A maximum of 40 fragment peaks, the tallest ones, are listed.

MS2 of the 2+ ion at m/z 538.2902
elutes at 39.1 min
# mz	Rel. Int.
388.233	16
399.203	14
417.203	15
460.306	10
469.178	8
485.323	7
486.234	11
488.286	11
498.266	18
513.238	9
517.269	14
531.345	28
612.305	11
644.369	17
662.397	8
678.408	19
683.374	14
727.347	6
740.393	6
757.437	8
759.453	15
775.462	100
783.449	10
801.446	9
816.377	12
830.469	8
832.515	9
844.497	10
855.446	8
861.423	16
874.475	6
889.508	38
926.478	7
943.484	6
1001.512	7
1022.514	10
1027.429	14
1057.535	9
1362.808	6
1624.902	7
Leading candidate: GENPFATVKL (99%)
Calculated mass: 1074.5710 Da | Error: -4.7 ppm | Matched intensity: 47% | Bonds covered: 6 of 9 | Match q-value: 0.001 | From protein: BAR/IMD domain-containing adapter protein 2-like 1 (BAIAP2L1, Q9UHR4) | Species: Homo sapiens | Observed mass: 1074.566 Da
Peak labels:
* 388.233 = y7^2+
* 417.203 = int PFAT
* 460.306 = y4
* 531.345 = y5
* 644.369 = int PFATVK
* 678.408 = y6
* 775.462 = y7
* 816.377 = b8
* 889.508 = y8
* 1001.512 = y9-NH3

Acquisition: The sample is from Homo sapiens. Recorded for this sample: material: pleural effusion cells; clinical group: epithelioid malignant pleural mesothelioma; extract: HLA class I peptides (W6/32 immunoprecipitation). Protease digestion: not performed. Instrument of acquisition: Bruker Daltonics timsTOF series.